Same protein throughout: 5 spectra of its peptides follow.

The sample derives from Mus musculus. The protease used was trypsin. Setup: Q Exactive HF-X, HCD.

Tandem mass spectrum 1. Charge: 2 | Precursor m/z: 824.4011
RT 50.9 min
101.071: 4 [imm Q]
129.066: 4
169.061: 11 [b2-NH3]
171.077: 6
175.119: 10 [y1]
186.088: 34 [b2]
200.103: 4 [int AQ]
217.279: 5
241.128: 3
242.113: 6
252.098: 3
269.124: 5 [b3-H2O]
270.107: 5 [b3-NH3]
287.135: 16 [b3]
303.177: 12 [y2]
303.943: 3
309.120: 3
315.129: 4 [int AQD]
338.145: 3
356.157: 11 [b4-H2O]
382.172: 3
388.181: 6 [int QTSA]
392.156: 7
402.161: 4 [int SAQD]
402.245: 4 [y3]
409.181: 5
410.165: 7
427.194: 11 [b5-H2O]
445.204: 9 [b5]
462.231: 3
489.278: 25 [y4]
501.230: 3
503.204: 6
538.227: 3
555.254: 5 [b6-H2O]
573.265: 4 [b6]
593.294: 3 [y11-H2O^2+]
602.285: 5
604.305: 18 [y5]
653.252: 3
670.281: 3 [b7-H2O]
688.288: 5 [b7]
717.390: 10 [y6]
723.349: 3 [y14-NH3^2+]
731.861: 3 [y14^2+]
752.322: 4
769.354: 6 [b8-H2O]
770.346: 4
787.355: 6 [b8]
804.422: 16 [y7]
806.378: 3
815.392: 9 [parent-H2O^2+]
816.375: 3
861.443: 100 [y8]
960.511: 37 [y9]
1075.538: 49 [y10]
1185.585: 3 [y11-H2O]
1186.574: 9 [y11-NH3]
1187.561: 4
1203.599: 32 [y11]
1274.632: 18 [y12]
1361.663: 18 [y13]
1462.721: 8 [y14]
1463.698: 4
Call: GQTSAQDVGSLDSVQR, firm, 99%

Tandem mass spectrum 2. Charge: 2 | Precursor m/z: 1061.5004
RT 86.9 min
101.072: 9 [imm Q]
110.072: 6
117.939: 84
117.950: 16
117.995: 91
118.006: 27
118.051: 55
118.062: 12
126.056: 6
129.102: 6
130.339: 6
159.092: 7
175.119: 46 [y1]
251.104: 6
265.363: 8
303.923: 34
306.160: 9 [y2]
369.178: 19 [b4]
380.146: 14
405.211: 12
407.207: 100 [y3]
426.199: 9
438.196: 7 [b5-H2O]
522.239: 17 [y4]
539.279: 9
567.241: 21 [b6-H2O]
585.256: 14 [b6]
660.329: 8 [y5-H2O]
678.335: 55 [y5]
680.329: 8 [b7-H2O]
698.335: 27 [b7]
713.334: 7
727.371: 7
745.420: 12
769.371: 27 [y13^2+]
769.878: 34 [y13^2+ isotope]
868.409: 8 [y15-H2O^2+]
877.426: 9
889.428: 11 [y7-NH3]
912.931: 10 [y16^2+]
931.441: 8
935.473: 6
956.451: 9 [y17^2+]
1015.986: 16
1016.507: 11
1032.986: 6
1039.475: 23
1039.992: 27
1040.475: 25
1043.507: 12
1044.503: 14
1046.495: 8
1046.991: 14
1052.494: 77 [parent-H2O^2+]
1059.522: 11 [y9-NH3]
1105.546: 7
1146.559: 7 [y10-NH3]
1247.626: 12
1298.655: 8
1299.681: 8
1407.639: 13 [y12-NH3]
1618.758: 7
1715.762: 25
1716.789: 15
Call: [Gln->pyro-Glu]-QVSASELC[Carbamidomethyl]TSGILDRDTMR, firm, 99%

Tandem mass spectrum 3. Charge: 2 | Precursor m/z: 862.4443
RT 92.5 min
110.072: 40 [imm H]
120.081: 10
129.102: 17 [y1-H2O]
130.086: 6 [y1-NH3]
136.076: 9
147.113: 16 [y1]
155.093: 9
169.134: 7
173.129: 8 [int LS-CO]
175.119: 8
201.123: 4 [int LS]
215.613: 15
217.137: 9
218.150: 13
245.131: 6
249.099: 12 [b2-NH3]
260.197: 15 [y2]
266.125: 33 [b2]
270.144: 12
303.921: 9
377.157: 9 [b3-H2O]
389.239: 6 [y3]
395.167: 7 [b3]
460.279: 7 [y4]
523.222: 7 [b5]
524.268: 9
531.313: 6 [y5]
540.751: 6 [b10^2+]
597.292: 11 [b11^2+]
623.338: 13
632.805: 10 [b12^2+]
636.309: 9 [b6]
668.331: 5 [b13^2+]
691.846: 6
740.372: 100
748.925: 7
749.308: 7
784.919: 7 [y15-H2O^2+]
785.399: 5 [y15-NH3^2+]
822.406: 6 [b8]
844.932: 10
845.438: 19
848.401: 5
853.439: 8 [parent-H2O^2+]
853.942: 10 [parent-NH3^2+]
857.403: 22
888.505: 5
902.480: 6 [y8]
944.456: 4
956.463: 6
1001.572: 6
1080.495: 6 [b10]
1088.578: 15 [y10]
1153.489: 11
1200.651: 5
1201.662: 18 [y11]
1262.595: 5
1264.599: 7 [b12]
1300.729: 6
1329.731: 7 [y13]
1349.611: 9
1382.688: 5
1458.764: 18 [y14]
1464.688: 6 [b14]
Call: HQEGALSVEELAAELK, firm, 99%

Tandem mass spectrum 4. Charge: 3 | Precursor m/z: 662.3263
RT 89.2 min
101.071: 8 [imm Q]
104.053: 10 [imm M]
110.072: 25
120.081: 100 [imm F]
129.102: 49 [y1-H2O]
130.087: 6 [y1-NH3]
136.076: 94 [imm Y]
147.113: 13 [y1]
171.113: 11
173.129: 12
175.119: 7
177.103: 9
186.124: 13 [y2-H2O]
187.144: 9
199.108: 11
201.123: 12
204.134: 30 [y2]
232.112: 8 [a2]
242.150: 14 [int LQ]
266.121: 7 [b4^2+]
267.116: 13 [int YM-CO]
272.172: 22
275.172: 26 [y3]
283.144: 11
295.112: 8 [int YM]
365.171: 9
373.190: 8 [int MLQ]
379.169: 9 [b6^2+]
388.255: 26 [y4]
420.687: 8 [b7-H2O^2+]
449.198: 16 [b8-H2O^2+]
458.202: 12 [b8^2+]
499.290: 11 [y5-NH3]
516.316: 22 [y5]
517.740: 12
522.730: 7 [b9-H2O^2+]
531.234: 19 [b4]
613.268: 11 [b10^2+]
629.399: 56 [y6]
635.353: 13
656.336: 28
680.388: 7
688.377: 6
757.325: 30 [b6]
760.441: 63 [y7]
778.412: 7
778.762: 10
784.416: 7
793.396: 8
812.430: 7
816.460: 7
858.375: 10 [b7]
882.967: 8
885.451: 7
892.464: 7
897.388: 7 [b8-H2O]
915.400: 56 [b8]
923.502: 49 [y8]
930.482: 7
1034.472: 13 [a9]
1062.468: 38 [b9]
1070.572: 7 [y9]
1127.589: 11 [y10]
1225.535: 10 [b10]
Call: C[Carbamidomethyl]VRDPETGFYMLQLAGK, firm, 99%

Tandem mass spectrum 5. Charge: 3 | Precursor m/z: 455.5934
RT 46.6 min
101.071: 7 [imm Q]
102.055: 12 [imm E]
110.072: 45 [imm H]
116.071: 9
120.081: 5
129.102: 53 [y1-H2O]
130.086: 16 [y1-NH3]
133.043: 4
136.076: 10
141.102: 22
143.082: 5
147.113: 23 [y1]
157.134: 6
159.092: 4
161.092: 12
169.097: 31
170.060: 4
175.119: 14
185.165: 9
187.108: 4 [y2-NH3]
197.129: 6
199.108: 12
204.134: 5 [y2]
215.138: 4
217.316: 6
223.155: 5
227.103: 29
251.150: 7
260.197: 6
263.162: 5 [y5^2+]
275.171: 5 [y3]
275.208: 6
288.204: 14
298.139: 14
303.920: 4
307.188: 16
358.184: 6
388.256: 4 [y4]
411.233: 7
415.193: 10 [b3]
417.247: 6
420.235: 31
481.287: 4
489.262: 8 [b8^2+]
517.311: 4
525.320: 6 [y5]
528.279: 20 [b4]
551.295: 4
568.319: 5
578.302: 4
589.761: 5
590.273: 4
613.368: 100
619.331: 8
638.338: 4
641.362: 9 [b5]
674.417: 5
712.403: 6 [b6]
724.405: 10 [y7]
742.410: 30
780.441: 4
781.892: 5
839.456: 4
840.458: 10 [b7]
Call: REELLAQHLAGK, firm, 99%
Probable co-eluting peptide: APEPVEIR [z=2] - 169.097 b2; 175.119 y1; 288.204 y2; 298.139 b3; 417.247 y3; 613.368 y5; 742.410 y6

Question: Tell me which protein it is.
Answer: Epiplakin (Eppk1, Q8R0W0).